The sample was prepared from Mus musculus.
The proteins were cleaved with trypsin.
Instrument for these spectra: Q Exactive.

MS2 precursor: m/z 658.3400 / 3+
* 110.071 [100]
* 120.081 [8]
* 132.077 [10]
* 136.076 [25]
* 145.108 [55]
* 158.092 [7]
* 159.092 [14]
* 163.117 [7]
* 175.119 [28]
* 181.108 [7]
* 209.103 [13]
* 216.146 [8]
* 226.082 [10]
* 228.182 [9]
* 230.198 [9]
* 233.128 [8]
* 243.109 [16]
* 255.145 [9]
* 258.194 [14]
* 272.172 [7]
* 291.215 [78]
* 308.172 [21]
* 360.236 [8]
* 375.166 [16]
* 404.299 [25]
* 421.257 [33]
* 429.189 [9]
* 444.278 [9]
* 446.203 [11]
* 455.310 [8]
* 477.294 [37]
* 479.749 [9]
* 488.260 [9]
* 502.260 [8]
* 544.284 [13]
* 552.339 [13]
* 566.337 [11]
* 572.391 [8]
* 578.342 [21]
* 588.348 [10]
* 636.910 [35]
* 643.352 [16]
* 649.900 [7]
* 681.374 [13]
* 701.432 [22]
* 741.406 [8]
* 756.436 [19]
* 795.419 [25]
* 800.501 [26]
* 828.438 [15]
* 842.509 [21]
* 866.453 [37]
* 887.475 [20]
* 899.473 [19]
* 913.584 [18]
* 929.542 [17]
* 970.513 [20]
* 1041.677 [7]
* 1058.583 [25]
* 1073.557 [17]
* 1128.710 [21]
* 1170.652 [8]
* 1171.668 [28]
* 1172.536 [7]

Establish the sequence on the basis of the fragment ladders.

Precursor m/z 658.3400 at 3+ works out to 1971.998 Da neutral mass.

y ladder, starting at 19.018 for water plus a proton, read from the C-terminus:
y1 291.215: +272.197 = K(+144.10)
y2 477.294: +186.079 = W
y3 578.342: +101.048 = T
y4 741.406: +163.064 = Y
y5 828.438: +87.032 = S
y6 899.473: +71.035 = A
y7 970.513: +71.040 = A
From the end of the y ladder to the whole peptide (MH+): 1002.49 = residues not identified by this step

From the N-terminus, the b series, with one proton (1.007) as its origin:
b1 308.172: +307.165 = Y with the terminal +144.10
b2 421.257: +113.085 = L/I
b4 681.374: +260.117 = a gap that fits L/I + M(+15.99), or P + Y (order open)
b5 795.419: +114.045 = N
b6 866.453: +71.034 = A

The complement of y 970.513 lies 137.05 from b 866.453: H

Partial sequence: [iTRAQ4plex]-YL[gap 260.117]NAHAASYTWK[iTRAQ4plex]. Mass does not tell L from I, so L stands for either.

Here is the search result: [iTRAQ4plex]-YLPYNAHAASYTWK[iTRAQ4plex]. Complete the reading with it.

260.117 Da is PY, whose residues add up to 260.116.
Whole peptide: calculated 1972.009 Da, measured 1971.998.

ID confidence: high, 99%
Peak labels: Imm-H = 110.071, Imm-Y = 136.076, cleaved tag = 145.108, Imm-W = 159.092, internal AH-CO = 181.108, internal AH = 209.103, y1 = 291.215, b1 = 308.172, internal PYN = 375.166, b2 = 421.257, internal PYNA = 446.203, y2 = 477.294, b7++ = 502.260, y3 = 578.342, b4 = 681.374, y4 = 741.406, b5 = 795.419, y5 = 828.438, b6 = 866.453, y6 = 899.473, y7 = 970.513